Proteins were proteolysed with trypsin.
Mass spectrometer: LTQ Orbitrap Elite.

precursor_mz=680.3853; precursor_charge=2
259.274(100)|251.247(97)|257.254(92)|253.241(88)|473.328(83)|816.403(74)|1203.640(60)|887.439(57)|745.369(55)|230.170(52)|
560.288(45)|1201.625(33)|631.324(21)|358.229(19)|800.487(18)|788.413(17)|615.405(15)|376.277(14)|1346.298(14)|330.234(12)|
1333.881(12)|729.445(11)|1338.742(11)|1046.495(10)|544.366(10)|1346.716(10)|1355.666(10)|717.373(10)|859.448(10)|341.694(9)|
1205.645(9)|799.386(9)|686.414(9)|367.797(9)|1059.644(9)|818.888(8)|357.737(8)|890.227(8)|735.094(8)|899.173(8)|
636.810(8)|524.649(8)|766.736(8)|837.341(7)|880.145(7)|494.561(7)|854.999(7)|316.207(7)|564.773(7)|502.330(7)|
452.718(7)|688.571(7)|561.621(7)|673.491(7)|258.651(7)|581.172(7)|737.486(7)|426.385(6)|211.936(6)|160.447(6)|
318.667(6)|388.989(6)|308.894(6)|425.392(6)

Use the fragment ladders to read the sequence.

The precursor ion at m/z 680.3853 carries charge 2+, so its neutral mass is 1358.756 Da.

With water plus a proton (19.018) as the starting point, the y ladder from the C-terminus reads:
y1 376.277: +357.259 = K(+229.16)
y2 473.328: +97.051 = P
y3 544.366: +71.038 = A
y4 615.405: +71.039 = A
y5 729.445: +114.040 = N
y6 800.487: +71.042 = A
Difference between MH+ and the last y ion: 559.28 = residues left unassigned

Starting from a proton (1.007), the b series reads from the N-terminus:
b1 358.229: +357.222 = Q with the terminal +229.16
b3 560.288: +202.059 = possibly A + M, or D + S
b4 631.324: +71.036 = A
b5 745.369: +114.045 = N
b6 816.403: +71.034 = A
b7 887.439: +71.036 = A
Final b -> MH+ less water: 454.31 = possibly K(+229.16) + P

These steps get as far as (+229.16)-Q{202.059}ANAAPK(+229.16), leaving the gaps open.

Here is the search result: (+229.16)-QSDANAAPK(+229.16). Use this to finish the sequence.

202.059 Da is SD, whose residues add up to 202.059.
Whole peptide: calculated 1358.756 Da, measured 1358.756.

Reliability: 99%
Identified fragments:
mz,ion
376.28,y1
473.33,y2
544.37,y3
615.41,y4
729.45,y5
800.49,y6
358.23,b1
560.29,b3
631.32,b4
745.37,b5
816.40,b6
887.44,b7
799.39,b6-NH3
330.23,a1
717.37,a5
788.41,a6
859.45,a7
230.17,intact tag